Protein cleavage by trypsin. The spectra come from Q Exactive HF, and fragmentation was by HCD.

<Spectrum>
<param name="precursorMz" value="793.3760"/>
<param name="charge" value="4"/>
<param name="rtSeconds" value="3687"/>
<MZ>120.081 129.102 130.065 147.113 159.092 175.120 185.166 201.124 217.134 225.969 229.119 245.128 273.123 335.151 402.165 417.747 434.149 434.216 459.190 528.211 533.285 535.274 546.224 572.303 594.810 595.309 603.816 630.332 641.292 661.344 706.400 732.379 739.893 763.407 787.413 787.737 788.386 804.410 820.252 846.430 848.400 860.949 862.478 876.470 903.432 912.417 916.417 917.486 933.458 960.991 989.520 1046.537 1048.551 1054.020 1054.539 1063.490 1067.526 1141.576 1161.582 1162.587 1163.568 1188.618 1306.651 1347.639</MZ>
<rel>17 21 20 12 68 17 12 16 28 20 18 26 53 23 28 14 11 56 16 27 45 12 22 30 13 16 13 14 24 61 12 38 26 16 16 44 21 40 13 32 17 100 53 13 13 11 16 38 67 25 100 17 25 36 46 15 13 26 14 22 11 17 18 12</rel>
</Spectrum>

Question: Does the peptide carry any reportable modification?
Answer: Yes - carbamidomethylation on C13 and carbamidomethylation on C26.

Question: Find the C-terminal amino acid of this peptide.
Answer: The residue is arginine (R).

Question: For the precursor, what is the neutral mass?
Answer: With 1.00728 as the proton mass, (m/z − 1.00728) × 4 = 3169.475 Da.

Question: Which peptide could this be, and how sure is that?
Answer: VELLHNGVWGTVC[+57.0215]DDQWDISNAQVVC[+57.0215]R (99%)

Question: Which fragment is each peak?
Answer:
m/z 159.092: imm(W)
m/z 175.120: y(1)
m/z 201.124: a(2)
m/z 229.119: b(2)
m/z 335.151: y(2)
m/z 434.216: y(3)
m/z 533.285: y(4)
m/z 594.810: b(11)-H2O++
m/z 595.309: b(11)-NH3++
m/z 603.816: b(11)++
m/z 661.344: y(5)
m/z 706.400: b(6)
m/z 732.379: y(6)
m/z 763.407: b(7)
m/z 846.430: y(7)
m/z 848.400: b(15)++
m/z 862.478: b(8)
m/z 903.432: b(16)-H2O++
m/z 912.417: b(16)++
m/z 916.417: y(8)-NH3
m/z 933.458: y(8)
m/z 1046.537: y(9)
m/z 1048.551: b(9)
m/z 1161.582: y(10)
m/z 1188.618: b(11)-H2O
m/z 1347.639: y(11)